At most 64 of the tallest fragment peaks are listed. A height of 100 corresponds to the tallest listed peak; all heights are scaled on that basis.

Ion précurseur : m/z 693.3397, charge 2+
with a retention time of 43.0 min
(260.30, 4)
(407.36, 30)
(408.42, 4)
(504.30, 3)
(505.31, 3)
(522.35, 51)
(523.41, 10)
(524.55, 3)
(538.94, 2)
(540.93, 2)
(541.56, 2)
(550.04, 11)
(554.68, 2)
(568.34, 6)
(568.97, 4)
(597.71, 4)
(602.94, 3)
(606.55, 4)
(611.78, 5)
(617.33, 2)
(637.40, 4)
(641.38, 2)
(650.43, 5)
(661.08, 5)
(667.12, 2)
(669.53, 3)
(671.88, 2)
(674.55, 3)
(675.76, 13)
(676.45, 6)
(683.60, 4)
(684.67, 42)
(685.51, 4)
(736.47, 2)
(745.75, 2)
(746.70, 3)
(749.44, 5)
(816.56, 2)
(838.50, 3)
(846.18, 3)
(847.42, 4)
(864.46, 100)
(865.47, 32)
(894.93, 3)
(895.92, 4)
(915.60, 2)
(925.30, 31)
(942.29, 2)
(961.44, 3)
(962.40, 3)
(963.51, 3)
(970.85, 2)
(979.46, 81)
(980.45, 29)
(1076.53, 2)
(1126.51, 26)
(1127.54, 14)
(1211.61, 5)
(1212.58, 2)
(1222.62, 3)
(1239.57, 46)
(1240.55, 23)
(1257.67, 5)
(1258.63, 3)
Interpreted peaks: 260.30 is y2, 407.36 is y3, 522.35 is y4, 637.40 is y5, 736.47 is y6, 865.47 is y7, 568.34 is y10++, 650.43 is b6, 749.44 is b7, 864.46 is b8, 979.46 is b9, 1126.51 is b10, 1239.57 is b11, 505.31 is y4-NH3, 961.44 is b9-H2O, 962.40 is b9-NH3, 1211.61 is a11, 684.67 is precursor-H2O++, 408.42 is y3 isotope, 523.41 is y4 isotope, 980.45 is b9 isotope, 1127.54 is b10 isotope, 1240.55 is b11 isotope
Likeliest peptide: YSGGREVDDFLK
Confidence: 99%
Modified residues: none; Formula: C61H92N16O21; Calculated mass: 1384.6623 Da; Backbone bonds with an ion: 8 of 11; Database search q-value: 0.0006; Order not shown by the fragments: Y1-S2, G3-R5

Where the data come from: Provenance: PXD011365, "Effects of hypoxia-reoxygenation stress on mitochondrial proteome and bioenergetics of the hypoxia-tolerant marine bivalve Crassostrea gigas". This one is from Magallana gigas. Sample details: material: gill mitochondria. For digestion, trypsin was used. For these spectra the fragmentation method was CID. Fragment masses are of low resolution, good to about 0.5 m/z.